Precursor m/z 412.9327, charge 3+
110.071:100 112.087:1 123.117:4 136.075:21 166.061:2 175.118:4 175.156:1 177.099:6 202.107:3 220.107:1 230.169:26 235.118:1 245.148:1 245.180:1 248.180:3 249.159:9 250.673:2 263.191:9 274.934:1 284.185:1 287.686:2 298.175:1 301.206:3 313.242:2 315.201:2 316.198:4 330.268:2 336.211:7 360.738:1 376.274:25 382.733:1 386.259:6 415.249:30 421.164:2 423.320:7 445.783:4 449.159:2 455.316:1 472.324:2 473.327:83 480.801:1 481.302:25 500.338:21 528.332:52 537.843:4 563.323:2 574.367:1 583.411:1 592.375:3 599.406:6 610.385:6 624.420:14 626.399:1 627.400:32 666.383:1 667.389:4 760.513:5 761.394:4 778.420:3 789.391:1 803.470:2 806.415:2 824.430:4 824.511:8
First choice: (tmt)-ANIVHPK(tmt)
Est. probability: 0.99
Theoretical neutral mass: 1235.7756 Da; Intensity explained: 66%; Backbone bonds with an ion: 6 of 6; Protein match: Large ribosomal subunit protein mL37 (NEMVEDRAFT_v1g243827, A7S9U0); Location: 48-54; Organism: Nematostella vectensis; Order not shown by the fragments: none
Assignments:
* 110.07 = immonium H
* 473.33 = y2
* 528.33 = b3
* 627.40 = b4
* 415.25 = b2
* 230.17 = whole tag
* 376.27 = y1
* 500.34 = a3
* 610.39 = y3
* 599.41 = a4
* 301.21 = b1
* 592.38 = y3-H2O
* 235.12 = internal HP
* 382.73 = b5(2+)
* 455.32 = y2-H2O

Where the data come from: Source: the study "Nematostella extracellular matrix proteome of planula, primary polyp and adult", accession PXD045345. In terms of species, the sample is from Nematostella vectensis. Sample details: material: decellularized mesoglea (extracellular matrix). Digested with trypsin. The mass spectrometer used for acquisition was Q Exactive.